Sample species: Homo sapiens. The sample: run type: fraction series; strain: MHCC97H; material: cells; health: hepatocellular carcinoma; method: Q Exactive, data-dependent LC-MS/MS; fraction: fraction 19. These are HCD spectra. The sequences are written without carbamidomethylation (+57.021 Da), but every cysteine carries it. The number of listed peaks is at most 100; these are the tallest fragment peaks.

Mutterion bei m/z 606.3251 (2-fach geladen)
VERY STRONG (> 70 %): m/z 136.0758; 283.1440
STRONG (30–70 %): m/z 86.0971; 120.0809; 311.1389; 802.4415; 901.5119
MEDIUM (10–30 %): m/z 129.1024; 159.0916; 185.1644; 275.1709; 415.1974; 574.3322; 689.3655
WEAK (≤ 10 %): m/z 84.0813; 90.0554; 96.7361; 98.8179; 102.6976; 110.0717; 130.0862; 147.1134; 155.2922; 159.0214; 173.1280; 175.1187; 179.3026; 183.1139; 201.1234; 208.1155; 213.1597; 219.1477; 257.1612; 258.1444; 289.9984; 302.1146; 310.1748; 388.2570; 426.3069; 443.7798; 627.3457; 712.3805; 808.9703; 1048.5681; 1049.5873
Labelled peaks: y_1 (147.1134), y_2 (275.1709), y_3 (388.2570), y_4 (574.3322), y_5 (689.3655), y_6 (802.4415), y_7 (901.5119), y_8 (1048.5681), b_2 (311.1389), y_1-18 (129.1024), y_1-17 (130.0862), y_2-18 (257.1612), y_2-17 (258.1444), a_2 (283.1440), VL-28 internal (185.1644), VL internal (213.1597), DW internal (302.1146), LDW internal (415.1974), imm(K-17) (84.0813), imm(L/I) (86.0971), imm(F) (120.0809), imm(Y) (136.0758), imm(W) (159.0916)
Putative IDs:
- YFVLDWLQK: 99%
Calculated monoisotopic mass: 1210.6386 Da | Error: -2.5 ppm | Share of listed intensity explained: 88% | Bonds covered: 8 of 8 | Taxon: Homo sapiens | Neutral mass: 1210.636 Da